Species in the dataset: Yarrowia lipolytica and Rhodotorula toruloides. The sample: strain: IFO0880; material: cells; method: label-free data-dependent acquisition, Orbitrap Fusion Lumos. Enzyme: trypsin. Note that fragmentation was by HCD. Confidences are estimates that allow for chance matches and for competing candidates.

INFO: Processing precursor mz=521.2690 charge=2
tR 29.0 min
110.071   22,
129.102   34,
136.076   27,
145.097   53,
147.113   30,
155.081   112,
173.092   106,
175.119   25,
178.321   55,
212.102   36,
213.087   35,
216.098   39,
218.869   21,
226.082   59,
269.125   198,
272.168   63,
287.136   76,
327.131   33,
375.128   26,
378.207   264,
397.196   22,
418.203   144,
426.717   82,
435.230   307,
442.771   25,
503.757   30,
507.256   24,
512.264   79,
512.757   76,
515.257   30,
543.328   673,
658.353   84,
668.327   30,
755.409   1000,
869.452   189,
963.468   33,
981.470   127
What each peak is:
* 175.119 = y1 +R
* 543.328 = y5
* 272.168 = y5^2
* 658.353 = y6 +D
* 755.409 = y7 +P
* 378.207 = y7^2
* 869.452 = y8 +N
* 435.230 = y8^2
* 173.092 = b2 +AT
* 287.136 = b3 +N
* 426.717 = y8-NH3^2
* 155.081 = b2-H2O
* 269.125 = b3-H2O
* 145.097 = a2
* 512.264 = prec-H2O^2
* 512.757 = prec-NH3^2
* 212.102 = NP internal
* 213.087 = PD internal
* 216.098 = TN internal
* 327.131 = NPD internal
Assignment: ATNPDPASLR
Probability: 99%
Chemical formula: C43H72N14O16
Theoretical neutral mass: 1040.5251 Da
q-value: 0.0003
Order not shown by the fragments: A1-T2, P6-L9